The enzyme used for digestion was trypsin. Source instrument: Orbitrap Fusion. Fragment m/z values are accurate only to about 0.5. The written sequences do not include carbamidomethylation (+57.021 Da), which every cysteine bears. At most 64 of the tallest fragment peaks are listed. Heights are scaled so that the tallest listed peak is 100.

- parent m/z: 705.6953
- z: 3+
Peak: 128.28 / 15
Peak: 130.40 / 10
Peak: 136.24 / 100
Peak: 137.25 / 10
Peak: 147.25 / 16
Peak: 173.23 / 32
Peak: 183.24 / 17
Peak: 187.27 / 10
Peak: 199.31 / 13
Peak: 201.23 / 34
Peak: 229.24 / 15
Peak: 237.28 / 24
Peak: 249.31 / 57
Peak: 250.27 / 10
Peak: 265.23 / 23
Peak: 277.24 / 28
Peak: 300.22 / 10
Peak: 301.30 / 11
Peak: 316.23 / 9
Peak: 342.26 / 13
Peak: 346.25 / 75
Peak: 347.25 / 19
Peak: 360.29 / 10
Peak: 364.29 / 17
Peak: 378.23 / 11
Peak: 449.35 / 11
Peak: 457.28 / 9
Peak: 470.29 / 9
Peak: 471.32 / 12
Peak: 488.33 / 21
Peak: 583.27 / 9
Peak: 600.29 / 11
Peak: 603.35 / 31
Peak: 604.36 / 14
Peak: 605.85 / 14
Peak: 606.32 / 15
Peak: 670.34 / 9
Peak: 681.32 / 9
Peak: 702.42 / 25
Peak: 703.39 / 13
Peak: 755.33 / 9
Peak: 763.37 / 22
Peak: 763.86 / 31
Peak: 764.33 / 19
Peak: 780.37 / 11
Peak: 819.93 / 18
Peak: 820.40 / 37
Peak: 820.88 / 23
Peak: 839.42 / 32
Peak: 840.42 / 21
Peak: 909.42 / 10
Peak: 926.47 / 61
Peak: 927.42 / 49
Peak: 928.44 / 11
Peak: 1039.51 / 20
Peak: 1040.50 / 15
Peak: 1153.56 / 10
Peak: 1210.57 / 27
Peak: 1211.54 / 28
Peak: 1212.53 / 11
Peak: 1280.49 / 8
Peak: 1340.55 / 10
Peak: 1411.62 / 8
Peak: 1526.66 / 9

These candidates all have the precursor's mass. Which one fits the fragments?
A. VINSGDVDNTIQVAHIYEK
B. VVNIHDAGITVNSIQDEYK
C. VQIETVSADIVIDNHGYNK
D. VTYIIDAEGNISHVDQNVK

Option: D; peptide: VTYIIDAEGNISHVDQNVK. Ion matches (b and y): 3 for A, 4 for B, 4 for C and 16 for D.

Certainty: high, 99%
Peak assignments:
147.25  y1+
360.29  y3+
488.33  y4+
603.35  y5+
702.42  y6+
839.42  y7+
926.47  y8+
1039.51  y9+
1153.56  y10+
1210.57  y11+
605.85  y11++
670.34  y12++
763.86  y14++
820.40  y15++
201.23  b2+
364.29  b3+
342.26  y3-H2O+
470.29  y4-H2O+
909.42  y8-NH3+
346.25  b3-H2O+
173.23  a2+
471.32  y4-NH3+ or y13+++
136.24  imm. Y
604.36  y5+ isotope
703.39  y6+ isotope
840.42  y7+ isotope
1040.50  y9+ isotope